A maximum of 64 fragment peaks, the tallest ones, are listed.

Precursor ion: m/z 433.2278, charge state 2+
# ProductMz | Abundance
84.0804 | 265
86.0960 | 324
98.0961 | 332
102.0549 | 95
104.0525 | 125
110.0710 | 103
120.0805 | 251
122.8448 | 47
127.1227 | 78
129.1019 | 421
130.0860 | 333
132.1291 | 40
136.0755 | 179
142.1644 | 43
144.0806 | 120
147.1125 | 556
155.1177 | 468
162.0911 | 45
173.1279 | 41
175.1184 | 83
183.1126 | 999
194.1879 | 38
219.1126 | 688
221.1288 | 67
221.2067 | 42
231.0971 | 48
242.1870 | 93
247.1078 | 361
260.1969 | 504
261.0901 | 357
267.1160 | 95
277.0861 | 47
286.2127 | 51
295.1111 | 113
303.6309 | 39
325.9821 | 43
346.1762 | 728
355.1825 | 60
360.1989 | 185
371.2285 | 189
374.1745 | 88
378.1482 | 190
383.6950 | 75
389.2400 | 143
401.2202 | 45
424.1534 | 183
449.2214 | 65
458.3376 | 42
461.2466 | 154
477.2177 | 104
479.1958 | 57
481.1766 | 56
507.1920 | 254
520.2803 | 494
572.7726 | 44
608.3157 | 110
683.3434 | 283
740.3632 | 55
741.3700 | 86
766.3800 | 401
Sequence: [Delta:H(2)C(2)]-VGYMELK (0.85)
Calculated monoisotopic mass: 864.4415 Da
Precursor error: -0.6 ppm
Cleavages seen: 6 of 6
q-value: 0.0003
Species: Prevotella intermedia
Peak identities: y1 = 147.11 | y2 = 260.20 | y3 = 389.24 | y4 = 520.28 | y5 = 683.34 | y6 = 740.36 | b2 = 183.11 | b3 = 346.18 | b4 = 477.22 | y1-H2O = 129.10 | y1-NH3 = 130.09 | y2-H2O = 242.19 | y3-H2O = 371.23 | a1 = 98.10 | a2 = 155.12 | a4 = 449.22 | internal ME = 261.09 | internal YM-CO = 267.12 | internal YM = 295.11 | internal MEL = 374.17 | internal YME = 424.15 | internal GYME = 481.18 | immonium K-NH3 = 84.08 | immonium L/I = 86.10 | immonium E = 102.05 | immonium M = 104.05 | immonium Y = 136.08

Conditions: The sample derives from Prevotella intermedia ATCC 25611 = DSM 20706. Experimental condition: strain: ATCC 25611. Enzymatic digestion was performed using trypsin. What were the spectra measured on? Orbitrap Fusion Lumos.